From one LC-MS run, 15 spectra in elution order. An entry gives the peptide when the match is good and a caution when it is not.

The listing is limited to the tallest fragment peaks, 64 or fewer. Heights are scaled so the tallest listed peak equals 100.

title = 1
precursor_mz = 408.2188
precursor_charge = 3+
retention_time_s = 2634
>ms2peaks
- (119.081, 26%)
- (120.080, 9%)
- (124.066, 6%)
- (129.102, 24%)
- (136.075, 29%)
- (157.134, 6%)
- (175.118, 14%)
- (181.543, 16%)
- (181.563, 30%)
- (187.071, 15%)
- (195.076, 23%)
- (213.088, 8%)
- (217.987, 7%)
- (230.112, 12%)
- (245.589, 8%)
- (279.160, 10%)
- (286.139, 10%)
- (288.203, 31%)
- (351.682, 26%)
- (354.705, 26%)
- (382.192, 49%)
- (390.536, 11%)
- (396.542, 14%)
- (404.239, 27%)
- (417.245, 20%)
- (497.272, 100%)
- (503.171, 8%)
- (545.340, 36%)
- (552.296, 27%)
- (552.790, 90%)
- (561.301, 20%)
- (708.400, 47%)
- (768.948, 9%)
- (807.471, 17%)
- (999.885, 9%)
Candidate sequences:
- TQGEVYKELR (0.99)
Backbone bonds with an ion: 8 of 9 | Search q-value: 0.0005 | Protein match: Fatty acid synthase (Fasn, P19096) | Organism: Mus musculus | Order not shown by the fragments: G3-E4
Assigned peaks: 136.075 imm. Y; 175.118 y1+; 187.071 internal GE; 213.088 b2-NH3+; 230.112 b2+; 286.139 internal GEV; 288.203 y2+; 354.705 y5++; 404.239 y6++; 417.245 y3+; 497.272 y8++; 545.340 y4+; 552.296 y9-H2O++; 552.790 y9-NH3++; 561.301 y9++; 708.400 y5+; 807.471 y6+

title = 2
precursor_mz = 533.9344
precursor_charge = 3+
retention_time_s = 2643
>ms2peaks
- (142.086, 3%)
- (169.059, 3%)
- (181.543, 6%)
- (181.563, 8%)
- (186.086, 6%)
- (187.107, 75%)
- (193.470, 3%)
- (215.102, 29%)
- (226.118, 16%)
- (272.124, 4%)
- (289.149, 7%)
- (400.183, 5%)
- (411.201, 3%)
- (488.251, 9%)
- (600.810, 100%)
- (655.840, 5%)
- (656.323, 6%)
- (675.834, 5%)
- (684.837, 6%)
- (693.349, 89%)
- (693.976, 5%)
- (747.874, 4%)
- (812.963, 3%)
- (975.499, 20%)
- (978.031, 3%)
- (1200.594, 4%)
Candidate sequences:
- DVGQPQPGRENFQK (0.85)
Backbone bonds with an ion: 4 of 13 | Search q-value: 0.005 | Protein match: Transgelin-2 (Tagln2, Q9WVA4) | Organism: Mus musculus | Order not shown by the fragments: D1-V2, P5-Q6, P7-K14
Assigned peaks: 186.086 internal GQ; 187.107 a2+; 215.102 b2+; 226.118 internal QP; 272.124 b3+; 400.183 b4+; 411.201 internal GQPQ; 488.251 y8++; 600.810 y10++; 656.323 y11-NH3++; 684.837 y12-NH3++; 693.349 y12++; 975.499 y8+

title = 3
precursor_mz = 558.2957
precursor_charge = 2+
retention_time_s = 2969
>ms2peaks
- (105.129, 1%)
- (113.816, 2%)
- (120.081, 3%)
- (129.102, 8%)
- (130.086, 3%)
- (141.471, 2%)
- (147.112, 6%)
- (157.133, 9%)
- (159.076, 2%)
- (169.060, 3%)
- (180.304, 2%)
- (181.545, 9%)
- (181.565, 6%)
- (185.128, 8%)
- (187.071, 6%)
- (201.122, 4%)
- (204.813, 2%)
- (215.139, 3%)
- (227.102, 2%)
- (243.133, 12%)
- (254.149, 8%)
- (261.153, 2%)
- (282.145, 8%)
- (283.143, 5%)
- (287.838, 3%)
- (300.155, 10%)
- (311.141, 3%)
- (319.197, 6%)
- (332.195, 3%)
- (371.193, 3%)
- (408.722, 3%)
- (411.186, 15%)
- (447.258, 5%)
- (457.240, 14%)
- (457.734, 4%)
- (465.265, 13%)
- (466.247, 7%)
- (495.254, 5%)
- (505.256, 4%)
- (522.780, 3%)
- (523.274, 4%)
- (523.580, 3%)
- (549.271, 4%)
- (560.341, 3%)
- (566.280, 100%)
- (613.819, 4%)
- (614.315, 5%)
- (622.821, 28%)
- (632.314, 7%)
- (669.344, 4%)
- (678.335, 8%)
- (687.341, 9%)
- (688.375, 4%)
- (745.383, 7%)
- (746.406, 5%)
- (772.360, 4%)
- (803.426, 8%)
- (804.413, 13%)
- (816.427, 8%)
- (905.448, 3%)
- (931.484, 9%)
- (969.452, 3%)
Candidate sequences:
- ADIALHYANK (0.99)
Backbone bonds with an ion: 9 of 9 | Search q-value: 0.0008 | Order not shown by the fragments: none
Assigned peaks: 129.102 y1-H2O+; 130.086 y1-NH3+; 147.112 y1+; 159.076 a2+; 169.060 b2-H2O+; 187.071 b2+; 261.153 y2+; 282.145 b3-H2O+; 300.155 b3+; 332.195 y3+; 371.193 b4+; 408.722 y7++; 465.265 y8++; 495.254 y4+; 522.780 y9++; 632.314 y5+; 816.427 y7+

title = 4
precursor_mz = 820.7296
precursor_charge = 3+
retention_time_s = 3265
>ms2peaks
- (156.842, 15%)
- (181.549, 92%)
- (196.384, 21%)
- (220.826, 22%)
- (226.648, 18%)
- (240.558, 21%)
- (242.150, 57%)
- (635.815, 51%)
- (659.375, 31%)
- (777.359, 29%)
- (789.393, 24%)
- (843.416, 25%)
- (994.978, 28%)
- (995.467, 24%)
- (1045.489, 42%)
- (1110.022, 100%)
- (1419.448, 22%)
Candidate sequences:
- LQETSDTSLSQPQN[Deamidated]GDVPKETGK (0.85)
Backbone bonds with an ion: 6 of 22 | Protein match: ATP-dependent RNA helicase DDX18 (Ddx18, Q8K363) | Organism: Mus musculus | Order not shown by the fragments: L1-Q2, S5-T7, S8-Q11, P12-V17, P18-K23
Assigned peaks: 242.150 b2+; 635.815 y12++; 659.375 y6+; 843.416 y16++; 994.978 y19++; 1045.489 y20++; 1110.022 y21++

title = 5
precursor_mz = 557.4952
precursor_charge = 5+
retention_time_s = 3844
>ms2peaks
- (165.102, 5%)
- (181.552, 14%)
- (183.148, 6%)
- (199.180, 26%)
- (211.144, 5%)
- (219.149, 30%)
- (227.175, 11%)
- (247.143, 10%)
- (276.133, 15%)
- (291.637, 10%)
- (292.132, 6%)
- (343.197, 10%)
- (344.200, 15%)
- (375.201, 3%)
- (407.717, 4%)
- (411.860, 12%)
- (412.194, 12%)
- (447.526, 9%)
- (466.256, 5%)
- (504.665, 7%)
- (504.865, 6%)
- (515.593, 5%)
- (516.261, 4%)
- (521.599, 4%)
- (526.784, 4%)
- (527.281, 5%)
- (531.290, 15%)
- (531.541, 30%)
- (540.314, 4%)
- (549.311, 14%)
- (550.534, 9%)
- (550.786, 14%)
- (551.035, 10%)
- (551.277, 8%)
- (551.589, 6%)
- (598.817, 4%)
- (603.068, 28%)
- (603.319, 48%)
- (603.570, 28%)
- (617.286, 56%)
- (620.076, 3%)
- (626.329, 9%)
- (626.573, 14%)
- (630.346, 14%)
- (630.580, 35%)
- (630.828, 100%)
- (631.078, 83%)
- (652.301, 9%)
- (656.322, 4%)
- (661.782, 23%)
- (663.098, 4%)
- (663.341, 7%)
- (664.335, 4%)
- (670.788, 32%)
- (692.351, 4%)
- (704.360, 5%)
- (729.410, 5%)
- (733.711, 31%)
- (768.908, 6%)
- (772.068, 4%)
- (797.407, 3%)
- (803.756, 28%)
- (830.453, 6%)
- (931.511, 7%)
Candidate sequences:
- VFQPLPHENKPLTLSSYQTNK[Carbamidomethyl]ER (0.20)
- VFQPLPHENKPLTLSSYQTNKE[Carbamidomethyl]R (0.10)
Positional isomers that this scan does not fully resolve.
Assigned peaks under the best match: 219.149 a2+; 247.143 b2+; 375.201 b3+; 407.717 y6-H2O++; 603.319 y4+; 692.351 y11++; 704.360 y5+; 733.711 y18+++; 797.407 y13++; 803.756 y20+++

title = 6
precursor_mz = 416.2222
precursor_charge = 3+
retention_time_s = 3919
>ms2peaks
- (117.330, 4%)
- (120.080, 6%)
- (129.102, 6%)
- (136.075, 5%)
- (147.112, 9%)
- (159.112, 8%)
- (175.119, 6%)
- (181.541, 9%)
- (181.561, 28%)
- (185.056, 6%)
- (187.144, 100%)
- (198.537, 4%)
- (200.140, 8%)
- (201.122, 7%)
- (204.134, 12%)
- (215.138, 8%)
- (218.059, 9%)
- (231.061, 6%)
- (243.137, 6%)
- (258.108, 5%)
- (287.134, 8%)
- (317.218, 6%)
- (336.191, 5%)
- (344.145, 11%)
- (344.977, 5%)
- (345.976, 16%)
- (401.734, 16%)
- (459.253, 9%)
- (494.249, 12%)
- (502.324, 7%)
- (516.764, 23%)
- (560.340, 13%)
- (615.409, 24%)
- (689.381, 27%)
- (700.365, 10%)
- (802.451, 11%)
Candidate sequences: no confident match

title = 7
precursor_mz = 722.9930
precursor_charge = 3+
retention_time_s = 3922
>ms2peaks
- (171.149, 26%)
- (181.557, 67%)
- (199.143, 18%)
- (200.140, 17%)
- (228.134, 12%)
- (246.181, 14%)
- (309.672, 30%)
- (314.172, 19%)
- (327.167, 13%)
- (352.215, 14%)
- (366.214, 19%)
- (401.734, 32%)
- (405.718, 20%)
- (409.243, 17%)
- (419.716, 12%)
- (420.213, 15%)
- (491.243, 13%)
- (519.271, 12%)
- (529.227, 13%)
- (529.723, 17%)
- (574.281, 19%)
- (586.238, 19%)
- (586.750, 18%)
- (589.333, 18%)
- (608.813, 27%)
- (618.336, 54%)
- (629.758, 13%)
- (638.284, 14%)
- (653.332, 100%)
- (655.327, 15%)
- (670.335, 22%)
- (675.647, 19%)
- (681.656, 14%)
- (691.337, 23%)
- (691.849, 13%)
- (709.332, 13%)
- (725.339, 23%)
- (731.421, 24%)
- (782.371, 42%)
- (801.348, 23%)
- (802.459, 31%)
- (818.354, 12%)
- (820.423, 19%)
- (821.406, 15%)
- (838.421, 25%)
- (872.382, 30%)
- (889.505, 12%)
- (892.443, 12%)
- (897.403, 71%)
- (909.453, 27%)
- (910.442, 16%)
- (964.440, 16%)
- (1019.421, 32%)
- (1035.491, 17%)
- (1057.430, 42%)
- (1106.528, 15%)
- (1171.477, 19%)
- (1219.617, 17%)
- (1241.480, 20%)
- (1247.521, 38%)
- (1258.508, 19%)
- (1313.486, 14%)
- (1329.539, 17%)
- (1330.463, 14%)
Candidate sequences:
- QAH[Oxidation]LC[Carbamidomethyl]VLASNC[Carbamidomethyl]DEPM[Oxidation]YVK (0.60)
- QAH[Oxidation]LC[Carbamidomethyl]VLASNC[Carbamidomethyl]DEP[Oxidation]MYVK (0.05)
Positional isomers that this scan does not fully resolve.
Assigned peaks under the best match: 246.181 y2+; 327.167 y5++; 409.243 y3+; 419.716 b7++; 529.227 y8++; 586.238 y9++; 589.333 y5-CH4SO+; 629.758 y10++; 653.332 y5+; 725.339 b6+; 782.371 y6+; 820.423 b7-H2O+; 821.406 b7-NH3+; 838.421 b7+; 892.443 b8-NH3+; 897.403 y7+; 909.453 b8+; 1057.430 y8+; 1171.477 y9+; 1241.480 y10-NH3+; 1258.508 y10+; 1329.539 y11+

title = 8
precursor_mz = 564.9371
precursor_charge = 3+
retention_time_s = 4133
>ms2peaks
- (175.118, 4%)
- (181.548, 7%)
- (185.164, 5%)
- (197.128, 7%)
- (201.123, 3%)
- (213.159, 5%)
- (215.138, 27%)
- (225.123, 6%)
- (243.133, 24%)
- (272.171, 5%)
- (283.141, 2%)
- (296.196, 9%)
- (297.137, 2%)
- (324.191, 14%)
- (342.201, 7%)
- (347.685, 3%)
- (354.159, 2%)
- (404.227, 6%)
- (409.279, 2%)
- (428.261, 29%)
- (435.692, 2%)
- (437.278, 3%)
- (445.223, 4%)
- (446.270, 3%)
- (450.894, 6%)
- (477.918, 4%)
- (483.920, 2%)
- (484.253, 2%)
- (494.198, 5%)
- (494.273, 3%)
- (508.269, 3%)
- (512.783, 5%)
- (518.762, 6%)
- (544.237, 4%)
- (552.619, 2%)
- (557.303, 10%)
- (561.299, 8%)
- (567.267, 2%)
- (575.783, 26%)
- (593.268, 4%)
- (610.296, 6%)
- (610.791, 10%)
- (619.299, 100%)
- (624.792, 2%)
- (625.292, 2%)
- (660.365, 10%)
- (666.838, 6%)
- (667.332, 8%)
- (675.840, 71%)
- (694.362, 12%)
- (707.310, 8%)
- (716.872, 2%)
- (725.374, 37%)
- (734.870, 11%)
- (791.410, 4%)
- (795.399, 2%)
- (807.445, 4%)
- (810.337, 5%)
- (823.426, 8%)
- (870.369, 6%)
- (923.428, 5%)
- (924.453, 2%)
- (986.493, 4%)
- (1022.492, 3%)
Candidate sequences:
- HSGDPVNYYVDTAVR (0.99)
Backbone bonds with an ion: 8 of 14 | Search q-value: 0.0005 | Protein match: Small ribosomal subunit protein uS3 (Rps3, P62908) | Organism: Mus musculus | Order not shown by the fragments: H1-P5, T12-V14
Assigned peaks: 175.118 y1+; 297.137 b6++; 354.159 b7++; 428.261 y4-H2O+; 435.692 b8++; 446.270 y4+; 494.198 b5+; 561.299 y5+; 593.268 b6+; 660.365 y6+; 707.310 b7+; 823.426 y7+; 870.369 b8+; 986.493 y8+

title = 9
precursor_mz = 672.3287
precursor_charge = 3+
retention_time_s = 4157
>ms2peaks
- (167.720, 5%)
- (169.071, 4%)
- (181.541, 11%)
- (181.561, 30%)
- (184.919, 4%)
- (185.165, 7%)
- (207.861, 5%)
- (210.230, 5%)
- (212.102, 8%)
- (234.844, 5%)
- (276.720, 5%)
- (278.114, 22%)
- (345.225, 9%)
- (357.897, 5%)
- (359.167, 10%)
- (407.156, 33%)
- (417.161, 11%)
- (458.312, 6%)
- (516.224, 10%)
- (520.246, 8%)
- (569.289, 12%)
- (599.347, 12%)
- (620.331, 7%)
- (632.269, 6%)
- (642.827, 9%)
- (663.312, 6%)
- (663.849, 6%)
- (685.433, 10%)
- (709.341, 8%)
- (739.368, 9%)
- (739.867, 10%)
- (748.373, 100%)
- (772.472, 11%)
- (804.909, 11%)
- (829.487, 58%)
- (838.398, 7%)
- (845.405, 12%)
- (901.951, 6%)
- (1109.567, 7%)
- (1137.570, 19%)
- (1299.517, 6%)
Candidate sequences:
- YNEIPNFPQSTVQGHAGR (0.90)
Backbone bonds with an ion: 5 of 17 | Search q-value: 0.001 | Order not shown by the fragments: Y1-N2, P5-N6, P8-R18
Assigned peaks: 212.102 internal PN; 278.114 b2+; 407.156 b3+; 520.246 b4+; 569.289 y11++; 642.827 y12++; 739.368 y14-H2O++; 739.867 y14-NH3++; 748.373 y14++; 804.909 y15++; 1137.570 y11+

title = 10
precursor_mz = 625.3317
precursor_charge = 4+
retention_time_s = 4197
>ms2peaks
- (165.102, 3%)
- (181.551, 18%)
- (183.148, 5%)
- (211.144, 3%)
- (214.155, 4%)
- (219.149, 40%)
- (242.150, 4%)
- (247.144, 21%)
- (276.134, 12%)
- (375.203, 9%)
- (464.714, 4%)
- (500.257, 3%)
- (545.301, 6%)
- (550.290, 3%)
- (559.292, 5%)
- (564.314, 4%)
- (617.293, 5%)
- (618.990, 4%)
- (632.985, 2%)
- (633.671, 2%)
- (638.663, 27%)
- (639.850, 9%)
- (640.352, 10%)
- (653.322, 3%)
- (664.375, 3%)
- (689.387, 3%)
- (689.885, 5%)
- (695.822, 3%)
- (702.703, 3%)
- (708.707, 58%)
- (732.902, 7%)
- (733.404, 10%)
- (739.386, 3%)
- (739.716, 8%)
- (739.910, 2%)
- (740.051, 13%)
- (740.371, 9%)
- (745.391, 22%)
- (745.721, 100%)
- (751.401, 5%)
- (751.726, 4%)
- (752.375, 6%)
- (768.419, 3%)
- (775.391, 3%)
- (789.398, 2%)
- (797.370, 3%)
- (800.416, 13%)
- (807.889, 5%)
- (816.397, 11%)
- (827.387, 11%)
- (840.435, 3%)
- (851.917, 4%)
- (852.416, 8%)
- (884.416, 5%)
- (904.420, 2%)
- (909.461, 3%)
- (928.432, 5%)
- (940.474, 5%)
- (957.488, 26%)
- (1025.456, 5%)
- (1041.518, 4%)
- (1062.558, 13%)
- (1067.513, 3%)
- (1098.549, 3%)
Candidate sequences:
- VFQPLPHENK[Carbamidomethyl]PLTLSSYQTNK (0.45)
- VFQPLPHE[Carbamidomethyl]NKPLTLSSYQTNK (0.20)
- VFQPLPH[Carbamidomethyl]ENKPLTLSSYQTNK (0.05)
Positional isomers that this scan does not fully resolve.
Assigned peaks under the best match: 183.148 internal PL-CO; 211.144 internal PL; 219.149 a2+; 247.144 b2+; 276.134 internal FQ; 375.203 b3+; 638.663 y16+++; 653.322 y5+; 664.375 b6-H2O+; 708.707 y18+++; 751.401 y19+++; 800.416 y20+++; 827.387 y7+; 840.435 y14++; 940.474 y8+; 957.488 y16++; 1041.518 y9+; 1062.558 y18++

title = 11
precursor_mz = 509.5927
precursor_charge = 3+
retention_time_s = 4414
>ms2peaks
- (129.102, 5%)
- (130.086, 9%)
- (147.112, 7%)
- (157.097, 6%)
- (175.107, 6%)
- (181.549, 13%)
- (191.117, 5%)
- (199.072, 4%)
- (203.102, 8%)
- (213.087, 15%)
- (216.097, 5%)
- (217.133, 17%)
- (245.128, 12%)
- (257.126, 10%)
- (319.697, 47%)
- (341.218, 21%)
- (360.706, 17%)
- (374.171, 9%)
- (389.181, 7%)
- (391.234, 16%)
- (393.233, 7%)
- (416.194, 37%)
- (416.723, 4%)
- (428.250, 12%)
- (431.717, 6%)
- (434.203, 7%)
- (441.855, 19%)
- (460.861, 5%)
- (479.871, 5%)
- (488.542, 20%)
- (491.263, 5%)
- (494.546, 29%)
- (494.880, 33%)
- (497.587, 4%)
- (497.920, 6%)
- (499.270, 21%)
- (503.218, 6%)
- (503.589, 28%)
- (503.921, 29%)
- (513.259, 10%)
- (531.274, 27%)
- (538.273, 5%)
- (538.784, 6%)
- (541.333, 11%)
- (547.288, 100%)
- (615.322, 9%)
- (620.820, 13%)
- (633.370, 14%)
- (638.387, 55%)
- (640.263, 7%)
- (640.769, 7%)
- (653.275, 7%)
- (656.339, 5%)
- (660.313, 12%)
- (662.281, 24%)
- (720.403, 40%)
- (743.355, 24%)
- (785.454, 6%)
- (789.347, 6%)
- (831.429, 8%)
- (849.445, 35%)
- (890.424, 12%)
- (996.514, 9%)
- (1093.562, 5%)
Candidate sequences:
- QSAFPFESGK[Carbamidomethyl]PFK (0.75)
Assigned peaks: 129.102 y1-H2O+; 130.086 y1-NH3+; 147.112 y1+; 199.072 b2-NH3+; 216.097 b2+; 217.133 internal FP-CO; 245.128 internal FP; 360.706 y6++; 374.171 internal PFE; 391.234 y3+; 416.194 b4-H2O+; 434.203 b4+; 503.589 precursor-H2O+++; 503.921 precursor-NH3+++; 547.288 y9++; 620.820 y10++; 633.370 y5+; 656.339 y11++; 660.313 b6-H2O+; 720.403 y6+; 831.429 y7-H2O+; 849.445 y7+; 996.514 y8+; 1093.562 y9+

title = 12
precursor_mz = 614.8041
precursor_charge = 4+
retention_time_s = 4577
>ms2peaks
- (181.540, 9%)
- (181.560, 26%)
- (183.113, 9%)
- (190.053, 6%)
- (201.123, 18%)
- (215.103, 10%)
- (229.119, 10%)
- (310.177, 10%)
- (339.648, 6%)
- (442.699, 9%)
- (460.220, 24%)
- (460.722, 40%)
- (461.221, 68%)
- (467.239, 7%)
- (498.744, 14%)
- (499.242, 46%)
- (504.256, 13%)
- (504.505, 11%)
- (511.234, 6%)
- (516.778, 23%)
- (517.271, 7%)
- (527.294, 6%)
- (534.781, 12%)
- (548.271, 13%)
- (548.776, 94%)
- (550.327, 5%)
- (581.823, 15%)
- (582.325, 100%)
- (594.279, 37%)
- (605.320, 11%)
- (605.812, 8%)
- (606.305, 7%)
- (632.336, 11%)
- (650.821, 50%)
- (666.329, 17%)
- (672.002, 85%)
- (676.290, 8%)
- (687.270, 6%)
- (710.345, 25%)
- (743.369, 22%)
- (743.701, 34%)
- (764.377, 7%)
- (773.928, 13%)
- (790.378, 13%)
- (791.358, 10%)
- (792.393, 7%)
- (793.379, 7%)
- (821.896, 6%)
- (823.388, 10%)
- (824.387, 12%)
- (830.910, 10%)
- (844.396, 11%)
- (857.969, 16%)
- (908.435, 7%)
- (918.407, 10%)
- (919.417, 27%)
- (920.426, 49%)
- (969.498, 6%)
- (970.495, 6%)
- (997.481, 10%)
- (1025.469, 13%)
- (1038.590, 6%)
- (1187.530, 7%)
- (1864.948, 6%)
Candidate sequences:
- EVVDPTKC[Carbamidomethyl]NLLAEK[Carbamidomethyl]QYGFC[Carbamidomethyl]K (0.25)
- EVVDPTKC[Carbamidomethyl]NLLAE[Carbamidomethyl]KQYGFC[Carbamidomethyl]K (0.10)
Positional isomers that this scan does not fully resolve.
Assigned peaks under the best match: 201.123 a2+; 229.119 b2+; 310.177 b3-H2O+; 511.234 y4+; 594.279 y9++; 650.821 y10++; 672.002 y16+++; 710.345 y17+++; 743.369 y18+++; 743.701 y18+++ isotope; 764.377 y12++; 844.396 y13++; 908.435 y14++; 1025.469 b9-H2O+; 1187.530 y9+

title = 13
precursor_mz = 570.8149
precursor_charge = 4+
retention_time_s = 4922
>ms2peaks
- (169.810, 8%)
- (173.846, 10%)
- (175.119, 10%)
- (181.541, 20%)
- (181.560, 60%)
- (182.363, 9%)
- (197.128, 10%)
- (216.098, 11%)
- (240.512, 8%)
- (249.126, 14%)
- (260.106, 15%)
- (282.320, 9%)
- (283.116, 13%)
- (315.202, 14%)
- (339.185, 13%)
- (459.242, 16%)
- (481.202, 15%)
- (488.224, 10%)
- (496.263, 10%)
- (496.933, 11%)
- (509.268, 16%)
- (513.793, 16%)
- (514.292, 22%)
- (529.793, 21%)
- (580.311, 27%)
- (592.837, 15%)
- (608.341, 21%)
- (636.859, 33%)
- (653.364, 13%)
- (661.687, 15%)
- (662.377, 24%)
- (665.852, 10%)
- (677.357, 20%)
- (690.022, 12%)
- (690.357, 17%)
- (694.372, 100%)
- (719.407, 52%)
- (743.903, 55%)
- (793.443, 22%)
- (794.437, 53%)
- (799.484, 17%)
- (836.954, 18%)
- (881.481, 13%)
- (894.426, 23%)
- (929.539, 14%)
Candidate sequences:
- VPTPNVSVVDLTC[Carbamidomethyl]RLEK[Carbamidomethyl]PAK (0.50)
- VPTPNVSVVDLTC[Carbamidomethyl]RLE[Carbamidomethyl]KPAK (0.25)
Positional isomers that this scan does not fully resolve.
Assigned peaks under the best match: 197.128 b2+; 315.202 y3+; 509.268 b5+; 529.793 y8++; 580.311 y9++; 608.341 b6+; 636.859 y10++; 661.687 y17+++; 677.357 b7-H2O+; 694.372 y11++; 743.903 y12++; 793.443 y13++; 794.437 b8+; 836.954 y14++

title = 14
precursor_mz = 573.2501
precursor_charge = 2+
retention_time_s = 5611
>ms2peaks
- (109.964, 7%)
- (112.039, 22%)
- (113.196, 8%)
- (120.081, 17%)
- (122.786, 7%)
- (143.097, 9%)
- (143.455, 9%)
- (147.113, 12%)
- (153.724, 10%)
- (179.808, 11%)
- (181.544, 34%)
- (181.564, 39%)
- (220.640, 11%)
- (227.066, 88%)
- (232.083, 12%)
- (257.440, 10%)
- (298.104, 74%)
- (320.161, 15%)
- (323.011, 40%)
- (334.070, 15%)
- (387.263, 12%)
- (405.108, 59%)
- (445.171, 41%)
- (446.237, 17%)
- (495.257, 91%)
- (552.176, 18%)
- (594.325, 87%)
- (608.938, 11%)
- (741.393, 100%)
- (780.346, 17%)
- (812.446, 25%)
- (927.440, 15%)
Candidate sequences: unassigned

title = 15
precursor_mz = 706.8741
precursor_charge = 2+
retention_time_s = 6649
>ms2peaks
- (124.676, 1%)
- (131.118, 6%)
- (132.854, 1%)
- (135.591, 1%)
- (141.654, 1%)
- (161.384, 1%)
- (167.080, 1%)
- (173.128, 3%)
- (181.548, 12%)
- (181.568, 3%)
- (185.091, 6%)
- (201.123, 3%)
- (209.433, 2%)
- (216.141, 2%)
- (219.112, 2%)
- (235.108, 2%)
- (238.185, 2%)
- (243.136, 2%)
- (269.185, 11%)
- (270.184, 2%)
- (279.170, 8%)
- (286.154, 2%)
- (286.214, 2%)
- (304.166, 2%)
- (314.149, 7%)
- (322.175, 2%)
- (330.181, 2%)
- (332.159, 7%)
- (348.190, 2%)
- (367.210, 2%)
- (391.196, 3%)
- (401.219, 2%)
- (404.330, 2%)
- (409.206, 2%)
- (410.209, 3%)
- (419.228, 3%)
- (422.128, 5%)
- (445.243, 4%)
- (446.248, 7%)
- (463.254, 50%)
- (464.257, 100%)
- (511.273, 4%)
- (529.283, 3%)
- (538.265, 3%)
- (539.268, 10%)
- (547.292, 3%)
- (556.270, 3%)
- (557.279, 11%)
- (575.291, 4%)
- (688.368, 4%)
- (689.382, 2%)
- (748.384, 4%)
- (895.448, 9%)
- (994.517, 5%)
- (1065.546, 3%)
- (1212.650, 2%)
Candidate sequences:
- SIFAVFDSIQSAK (0.75)
Assigned peaks: 173.128 a2+; 201.123 b2+; 330.181 b3-H2O+; 348.190 b3+; 401.219 b4-H2O+; 419.228 b4+; 748.384 y7+; 895.448 y8+; 994.517 y9+; 1065.546 y10+

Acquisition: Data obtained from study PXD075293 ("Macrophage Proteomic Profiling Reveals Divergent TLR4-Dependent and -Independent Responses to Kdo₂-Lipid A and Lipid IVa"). Biological source: Mus musculus. Immortalized mouse bone-marrow-derived macrophages were stimulated with hexa-acylated Kdo2-lipid A or tetra-acylated lipid IVa extracellularly, by transfection, or by Pam3CSK4 priming followed by transfection (non-canonical inflammasome stimulation), and profiled by label-free proteomics. These runs are a pilot comparing acyloxyacyl hydrolase (AOAH) knockout and wild-type macrophages under double stimulation with Kdo2-lipid A. Sample conditions: strain: immortalized bone-marrow-derived macrophages (iBMDM); material: cells; genotype: AOAH knockout; treatment: Pam3CSK4 priming then transfected Kdo2-lipid A (double stimulation); time: 6 h priming then 24 h transfection. Enzyme used for proteolysis: trypsin. Spectra were acquired by HCD fragmentation; the instrument was LTQ Orbitrap Elite.